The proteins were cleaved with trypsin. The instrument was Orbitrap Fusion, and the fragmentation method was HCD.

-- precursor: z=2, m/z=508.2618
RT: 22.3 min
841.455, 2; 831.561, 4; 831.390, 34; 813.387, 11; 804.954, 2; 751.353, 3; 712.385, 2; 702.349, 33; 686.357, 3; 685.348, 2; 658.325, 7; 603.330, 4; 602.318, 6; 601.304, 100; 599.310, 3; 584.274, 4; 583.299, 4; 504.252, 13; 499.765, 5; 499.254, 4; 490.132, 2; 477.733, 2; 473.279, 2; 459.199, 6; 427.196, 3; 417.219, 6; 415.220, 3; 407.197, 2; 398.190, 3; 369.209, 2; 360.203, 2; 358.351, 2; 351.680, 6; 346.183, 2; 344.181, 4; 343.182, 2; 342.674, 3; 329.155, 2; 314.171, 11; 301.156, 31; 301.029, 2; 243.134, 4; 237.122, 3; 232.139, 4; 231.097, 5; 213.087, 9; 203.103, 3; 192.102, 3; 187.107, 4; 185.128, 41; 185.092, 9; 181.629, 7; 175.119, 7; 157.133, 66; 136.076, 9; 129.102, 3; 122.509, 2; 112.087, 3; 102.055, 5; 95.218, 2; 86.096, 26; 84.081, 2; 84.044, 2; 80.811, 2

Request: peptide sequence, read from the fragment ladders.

Neutral mass 1014.509 Da (precursor m/z 508.2618, 2+).

y series, C-terminal residue first, counted from water plus a proton (19.018):
y1 175.119: +156.101 = R
y2 232.139: +57.020 = G
y3 346.183: +114.044 = N
y4 417.219: +71.036 = A
y5 504.252: +87.033 = S
y6 601.304: +97.052 = P
y7 702.349: +101.045 = T
y8 831.390: +129.041 = E
MH+ - last y ion: 184.13 = possibly A + L/I

b series | from N-terminus | start H+ (1.007):
b2 185.128: +184.121 = possibly A + L/I
b3 314.171: +129.043 = E
b4 415.220: +101.049 = T
b6 599.310: +184.090 = possibly P + S

These steps get as far as <184.121>ETPSANGR, leaving the gaps open.

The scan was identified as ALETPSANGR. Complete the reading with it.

- AL: calculated 184.121, observed 184.121
Peptide mass: 1014.509 Da (calculated).

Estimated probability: 99%
Peaks accounted for: y_6 = 601.304, a_2 = 157.133, b_2 = 185.128, y_8 = 831.390, y_7 = 702.349, y_6^2 = 301.156, immonium L/I = 86.096, y_5 = 504.252, b_3 = 314.171, y_8-H2O = 813.387, int. PS = 185.092, int. ET-H2O = 213.087, y_1 = 175.119, y_4 = 417.219, y_7^2 = 351.680, int. ET = 231.097, immonium E = 102.055, int. LE = 243.134, y_6-NH3 = 584.274, y_6-H2O = 583.299, int. LET = 344.181, precursor-H2O^2 = 499.254, y_2 = 232.139, y_7-H2O^2 = 342.674, int. ET-CO = 203.103, b_6 = 599.310, b_4 = 415.220, int. PSANG = 427.196, immonium R-NH3 = 112.087, y_3-NH3 = 329.155, y_3 = 346.183, y_8-H2O^2 = 407.197, immonium E-H2O = 84.044